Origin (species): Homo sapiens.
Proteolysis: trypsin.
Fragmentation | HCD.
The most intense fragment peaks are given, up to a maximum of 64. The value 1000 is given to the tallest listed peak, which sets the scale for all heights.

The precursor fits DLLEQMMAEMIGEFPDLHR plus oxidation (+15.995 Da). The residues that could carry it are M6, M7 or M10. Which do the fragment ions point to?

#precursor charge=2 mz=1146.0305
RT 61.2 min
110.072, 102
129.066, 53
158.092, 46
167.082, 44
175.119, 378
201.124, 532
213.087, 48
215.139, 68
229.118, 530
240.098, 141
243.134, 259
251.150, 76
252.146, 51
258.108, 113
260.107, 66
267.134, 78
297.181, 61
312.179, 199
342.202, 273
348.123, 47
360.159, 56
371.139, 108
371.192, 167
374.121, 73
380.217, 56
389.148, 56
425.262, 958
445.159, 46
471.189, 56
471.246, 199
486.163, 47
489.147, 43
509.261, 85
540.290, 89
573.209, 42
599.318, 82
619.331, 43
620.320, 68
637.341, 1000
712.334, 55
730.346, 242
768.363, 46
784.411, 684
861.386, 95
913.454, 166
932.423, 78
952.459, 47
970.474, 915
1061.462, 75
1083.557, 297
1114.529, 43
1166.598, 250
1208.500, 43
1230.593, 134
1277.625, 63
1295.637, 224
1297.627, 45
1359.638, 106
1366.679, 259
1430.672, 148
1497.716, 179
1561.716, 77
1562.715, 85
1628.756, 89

What is seen for y10+ at 1230.593, y11+ at 1359.638 and y12+ at 1430.672 fits M10 and does not fit M7. The site that agrees with b6+ at 730.346, y10+ at 1230.593 and y12+ at 1430.672 is M10 and not M6. The modified site is M10, giving DLLEQMMAEM[Oxidation]IGEFPDLHR.

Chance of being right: 99%
Peak assignments: immonium H = 110.07; y1-NH3+ = 158.09; y1+ = 175.12; a2+ = 201.12; PD internal = 213.09; LE-CO internal = 215.14; b2+ = 229.12; EQ-H2O internal = 240.10; LE internal = 243.13; LH internal = 251.15; EQ internal = 258.11; QM internal = 260.11; y2+ = 312.18; b3+ = 342.20; AEM[Oxidation] internal = 348.12; FPD internal = 360.16; EQM-H2O internal = 371.14; LEQ internal = 371.19; EQM internal = 389.15; y3+ = 425.26; b4+ = 471.25; y4+ = 540.29; y5-H2O+ = 619.33; y5-NH3+ = 620.32; y5+ = 637.34; b6-H2O+ = 712.33; b6+ = 730.35; y6+ = 784.41; b7+ = 861.39; y7+ = 913.45; b8+ = 932.42; y8-H2O+ = 952.46; y8+ = 970.47; b9+ = 1061.46; y9+ = 1083.56; y10-CH4SO+ = 1166.60; b10+ = 1208.50; y10+ = 1230.59; y11-CH4SO+ = 1295.64; y11+ = 1359.64; y12-CH4SO+ = 1366.68; y12+ = 1430.67; y13-CH4SO+ = 1497.72; y13+ = 1561.72; y13+ isotope = 1562.72; y14-CH4SO+ = 1628.76